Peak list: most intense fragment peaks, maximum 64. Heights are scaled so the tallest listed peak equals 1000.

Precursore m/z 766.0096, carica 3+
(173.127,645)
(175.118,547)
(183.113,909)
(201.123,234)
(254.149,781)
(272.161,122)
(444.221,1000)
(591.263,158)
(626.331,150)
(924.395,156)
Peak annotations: 173.13 = a2, 175.12 = y1, 183.11 = b2-H2O, 201.12 = b2, 254.15 = b3-H2O, 272.16 = b3, 444.22 = y4, 591.26 = y5
Match: VTAITNDRDEESQM(ox)VM(ox)PGDR (confidence 90%)
Modified residues: oxidation on M14 and oxidation on M16
Chemical formula: C90H150N28O38S2
Calculated mass: 2295.0107 Da
Explained intensity: 93%
Neutral mass: 2295.007 Da
Residues whose order the peaks leave open: V1-T2, I4-V15, P17-D19

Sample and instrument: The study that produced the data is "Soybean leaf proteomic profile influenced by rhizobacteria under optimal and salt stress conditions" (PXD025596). The sample was prepared from Glycine max. Sample conditions: material: leaf; setting: growth chamber, vermiculite; time: 28 days after planting. enzyme=trypsin. The spectra were recorded on Q Exactive HF.